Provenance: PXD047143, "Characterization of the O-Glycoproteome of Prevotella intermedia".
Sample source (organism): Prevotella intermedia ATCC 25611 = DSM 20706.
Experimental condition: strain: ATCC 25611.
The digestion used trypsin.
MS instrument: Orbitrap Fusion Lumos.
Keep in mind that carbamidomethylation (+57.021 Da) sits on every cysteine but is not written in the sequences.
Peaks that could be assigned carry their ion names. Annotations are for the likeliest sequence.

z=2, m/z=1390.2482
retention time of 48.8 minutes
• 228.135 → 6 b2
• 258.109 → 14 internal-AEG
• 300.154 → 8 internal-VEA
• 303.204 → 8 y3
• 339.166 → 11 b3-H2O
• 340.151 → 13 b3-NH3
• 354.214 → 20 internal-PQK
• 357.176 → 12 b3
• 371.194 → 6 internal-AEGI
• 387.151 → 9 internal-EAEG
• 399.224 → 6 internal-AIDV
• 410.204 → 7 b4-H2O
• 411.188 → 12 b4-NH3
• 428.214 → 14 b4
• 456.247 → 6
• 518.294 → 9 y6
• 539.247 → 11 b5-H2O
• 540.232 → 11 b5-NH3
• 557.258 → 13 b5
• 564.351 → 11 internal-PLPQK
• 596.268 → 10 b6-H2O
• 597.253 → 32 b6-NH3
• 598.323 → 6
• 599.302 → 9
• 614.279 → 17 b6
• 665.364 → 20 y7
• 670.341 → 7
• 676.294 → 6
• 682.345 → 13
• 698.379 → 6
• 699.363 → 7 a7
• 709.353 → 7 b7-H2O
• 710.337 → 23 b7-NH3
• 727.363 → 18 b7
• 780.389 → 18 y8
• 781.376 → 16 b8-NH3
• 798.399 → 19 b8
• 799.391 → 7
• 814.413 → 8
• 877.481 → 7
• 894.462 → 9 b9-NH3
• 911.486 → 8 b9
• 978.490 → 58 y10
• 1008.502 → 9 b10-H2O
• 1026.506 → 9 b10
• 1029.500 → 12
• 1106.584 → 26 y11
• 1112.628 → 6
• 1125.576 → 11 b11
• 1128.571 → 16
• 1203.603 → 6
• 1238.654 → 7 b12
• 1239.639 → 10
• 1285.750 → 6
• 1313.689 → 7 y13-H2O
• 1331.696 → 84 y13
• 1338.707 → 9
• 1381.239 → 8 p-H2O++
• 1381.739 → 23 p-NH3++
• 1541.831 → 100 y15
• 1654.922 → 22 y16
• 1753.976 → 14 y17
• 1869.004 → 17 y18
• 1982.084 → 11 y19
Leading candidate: QVEAEGIAIDVLPLPQKPTDFSGAVGK (high)
Modifications: none
Formula: C125H203N31O40
Theoretical neutral mass: 2778.4804 Da
Intensity explained: 85%
Cleavages seen: 18 of 26
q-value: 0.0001
Precursor neutral mass: 2778.482 Da
Residues whose order the peaks leave open: Q1-V2, P13-L14, P15-Q16, P18-T19, S22-A24, V25-K27